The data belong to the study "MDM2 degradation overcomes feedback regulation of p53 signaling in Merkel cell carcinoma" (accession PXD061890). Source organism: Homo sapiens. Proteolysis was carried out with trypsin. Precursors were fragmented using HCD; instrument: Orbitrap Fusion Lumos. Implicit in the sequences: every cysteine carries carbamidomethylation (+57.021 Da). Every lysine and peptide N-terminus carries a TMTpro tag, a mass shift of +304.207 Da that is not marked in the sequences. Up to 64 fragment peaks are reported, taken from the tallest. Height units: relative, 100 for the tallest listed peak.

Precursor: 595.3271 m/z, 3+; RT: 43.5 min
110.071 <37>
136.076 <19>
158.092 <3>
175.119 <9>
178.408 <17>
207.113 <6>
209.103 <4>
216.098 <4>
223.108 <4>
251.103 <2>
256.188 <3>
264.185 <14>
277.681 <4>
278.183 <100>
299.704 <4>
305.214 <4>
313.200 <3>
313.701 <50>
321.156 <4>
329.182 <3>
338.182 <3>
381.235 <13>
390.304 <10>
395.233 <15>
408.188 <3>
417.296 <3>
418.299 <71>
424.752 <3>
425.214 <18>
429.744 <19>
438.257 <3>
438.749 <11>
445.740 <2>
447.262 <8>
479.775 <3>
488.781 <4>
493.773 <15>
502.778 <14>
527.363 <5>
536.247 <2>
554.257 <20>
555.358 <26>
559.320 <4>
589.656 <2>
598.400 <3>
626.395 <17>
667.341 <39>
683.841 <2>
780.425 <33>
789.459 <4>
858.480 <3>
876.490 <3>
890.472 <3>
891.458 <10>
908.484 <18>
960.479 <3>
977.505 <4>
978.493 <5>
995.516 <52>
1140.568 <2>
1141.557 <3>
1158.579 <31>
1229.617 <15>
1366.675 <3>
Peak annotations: 175.119 y1; 338.182 y2; 425.214 y3; 554.257 y4; 667.341 y5; 780.425 y6; 908.484 y7; 995.516 y8; 1158.579 y9; 1229.617 y10; 1366.675 y11; 683.841 y11++; 418.299 b1; 555.358 b2; 278.183 b2++; 626.395 b3; 313.701 b3++; 789.459 b4; 395.233 b4++; 876.490 b5; 438.749 b5++; 502.778 b6++; 559.320 b7++; 158.092 y1-NH3; 321.156 y2-NH3; 408.188 y3-NH3; 536.247 y4-H2O; 890.472 y7-H2O; 891.458 y7-NH3; 445.740 y7-H2O++; 977.505 y8-H2O; 978.493 y8-NH3; 1140.568 y9-H2O; 1141.557 y9-NH3; 858.480 b5-H2O; 429.744 b5-H2O++; 493.773 b6-H2O++; 390.304 a1; 527.363 a2; 598.400 a3; 589.656 precursor-NH3+++; 209.103 HA internal; 216.098 SQ internal; 223.108 YS-CO internal; 251.103 YS internal; 329.182 SQL internal; 110.071 immonium H; 136.076 immonium Y; 305.214 whole tag
Proposed sequence: IHAYSQLLESYR
Confidence in the match: 0.99
Other contenders: none found
Modified residues: only the fixed ones
Molecular formula: C75[13C]7H127N19[15N]2O23
Calculated mass: 1782.9589 Da
Mass error: +0.3 ppm
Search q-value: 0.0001
Protein match: 26S proteasome non-ATPase regulatory subunit 6 (PSMD6, Q15008)
Protein positions: 301-312
Measured neutral mass: 1782.959 Da